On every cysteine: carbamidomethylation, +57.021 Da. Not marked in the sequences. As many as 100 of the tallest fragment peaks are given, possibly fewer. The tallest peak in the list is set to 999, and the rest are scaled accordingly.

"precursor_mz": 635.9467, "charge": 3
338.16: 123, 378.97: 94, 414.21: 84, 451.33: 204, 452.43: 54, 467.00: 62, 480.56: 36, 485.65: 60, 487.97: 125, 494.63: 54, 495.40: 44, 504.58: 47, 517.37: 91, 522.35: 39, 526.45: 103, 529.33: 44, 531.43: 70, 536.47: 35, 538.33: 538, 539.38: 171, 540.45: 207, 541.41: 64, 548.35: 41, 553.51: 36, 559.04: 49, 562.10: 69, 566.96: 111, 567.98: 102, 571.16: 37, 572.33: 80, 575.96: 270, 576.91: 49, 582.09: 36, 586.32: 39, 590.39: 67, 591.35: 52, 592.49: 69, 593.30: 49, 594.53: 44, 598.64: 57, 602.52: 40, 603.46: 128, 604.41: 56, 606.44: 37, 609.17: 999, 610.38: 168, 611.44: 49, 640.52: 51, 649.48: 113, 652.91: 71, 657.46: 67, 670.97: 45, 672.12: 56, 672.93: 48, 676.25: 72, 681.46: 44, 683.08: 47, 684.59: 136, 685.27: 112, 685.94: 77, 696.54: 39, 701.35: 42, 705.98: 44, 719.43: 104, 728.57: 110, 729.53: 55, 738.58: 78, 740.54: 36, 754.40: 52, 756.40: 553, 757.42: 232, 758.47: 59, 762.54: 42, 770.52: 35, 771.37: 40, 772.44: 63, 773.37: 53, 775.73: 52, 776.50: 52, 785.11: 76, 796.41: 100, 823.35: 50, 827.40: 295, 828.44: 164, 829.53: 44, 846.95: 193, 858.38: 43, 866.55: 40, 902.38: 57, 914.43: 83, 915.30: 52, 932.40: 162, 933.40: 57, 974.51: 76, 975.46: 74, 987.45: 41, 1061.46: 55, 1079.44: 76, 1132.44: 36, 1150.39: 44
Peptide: EYHVGDACFAM[Oxidation]ASLYR [99%]
Mods: oxidation on M11 | Molecular formula: C83H120N22O26S2 | Theoretical neutral mass: 1904.8186 Da | Precursor error: -0.1 ppm | Cleavages seen: 11 of 15 | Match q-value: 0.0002 | Observed mass: 1904.818 Da | Order not shown by the fragments: E1-V4, Y15-R16
Fragment assignments: 338.16 [y2]; 378.97 [y6++]; 414.21 [y7++]; 451.33 [y3]; 452.43 [y3 isotope]; 487.97 [y8++]; 529.33 [b4]; 538.33 [y4]; 539.38 [y4 isotope]; 540.45 [b9++]; 566.96 [b10-H2O++]; 575.96 [b10++]; 586.32 [b5]; 603.46 [y10++]; 609.17 [y5]; 649.48 [b11++]; 701.35 [b6]; 719.43 [b13-H2O++]; 728.57 [b13++]; 756.40 [y6]; 757.42 [y6 isotope]; 772.44 [b7]; 827.40 [y7]; 828.44 [y7 isotope]; 932.40 [b8]; 933.40 [b8 isotope]; 974.51 [y8]; 1079.44 [b9]

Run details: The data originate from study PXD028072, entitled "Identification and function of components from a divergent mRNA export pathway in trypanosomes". The biological source of the sample is Trypanosoma cruzi Dm28c. Affinity-purified proteins were run into 4–12% NuPAGE gel, silver-stained, excised and digested in-gel with trypsin; peptides were analysed by nano LC-MS/MS on C18 with an Orbitrap (data-dependent CID). The sample: strain: Dm28c; genotype: wild type. The digesting enzyme was trypsin. Instrument | LTQ Orbitrap XL ETD. Fragment tolerance: 0.5 m/z.